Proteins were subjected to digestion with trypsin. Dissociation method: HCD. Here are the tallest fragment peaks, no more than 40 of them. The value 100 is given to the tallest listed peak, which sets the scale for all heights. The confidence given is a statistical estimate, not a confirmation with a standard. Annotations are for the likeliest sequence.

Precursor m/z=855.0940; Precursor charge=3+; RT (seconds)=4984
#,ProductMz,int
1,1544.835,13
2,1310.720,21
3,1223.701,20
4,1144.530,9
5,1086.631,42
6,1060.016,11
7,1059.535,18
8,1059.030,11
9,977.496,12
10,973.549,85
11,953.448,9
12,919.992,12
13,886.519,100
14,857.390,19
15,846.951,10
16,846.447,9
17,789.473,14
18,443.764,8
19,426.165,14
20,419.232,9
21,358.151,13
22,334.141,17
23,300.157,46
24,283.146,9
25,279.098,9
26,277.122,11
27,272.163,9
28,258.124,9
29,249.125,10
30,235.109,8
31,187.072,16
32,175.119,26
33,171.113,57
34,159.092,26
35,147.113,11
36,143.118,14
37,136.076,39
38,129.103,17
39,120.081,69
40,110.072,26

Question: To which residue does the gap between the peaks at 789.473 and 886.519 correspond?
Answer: The distance between the peaks is 97.046, which fits the residue mass of proline (P), 97.053.

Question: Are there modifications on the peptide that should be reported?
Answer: No, none to report.

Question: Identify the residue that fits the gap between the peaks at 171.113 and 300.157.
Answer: That is a gap of 129.044, so it matches glutamate (E) (residue mass 129.043).

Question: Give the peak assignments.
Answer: 886.52 -> y7, 973.55 -> y8, 120.08 -> immonium F, 171.11 -> b2, 300.16 -> b3, 1086.63 -> y9, 136.08 -> immonium Y, 110.07 -> immonium H, 175.12 -> y1, 1310.72 -> y11, 1223.70 -> y10, 1059.54 -> y17(2+) iso1, 334.14 -> int GEF, 187.07 -> int GE, 143.12 -> a2, 789.47 -> y6, 426.17 -> int FYD, 1544.84 -> y13, 977.50 -> y16(2+), 919.99 -> y15(2+), 277.12 -> int EF, 1059.03 -> y17(2+), 249.13 -> int EF-28, 846.95 -> y14(2+) iso1, 279.10 -> int YD, 272.16 -> a3, 846.45 -> y14(2+), 443.76 -> y7(2+), 235.11 -> int FS

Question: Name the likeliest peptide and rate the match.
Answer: LGEFYDFFSFSHLSPPIQYIR
Confidence: confident, 99%

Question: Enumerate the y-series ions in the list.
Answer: y1, y6, y7, y8, y9, y10, y11, y13, y14, y15, y16 and y17.

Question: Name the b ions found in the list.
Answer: b2 and b3.

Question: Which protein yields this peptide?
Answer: Clu domain-containing protein (LOC123145880, A0A3B6QJH8), residues 172 to 192; the same sequence is also encoded elsewhere (other genes: 2).

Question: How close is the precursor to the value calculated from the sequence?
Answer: Calculation gives m/z 855.0934, hence an error of +0.7 ppm.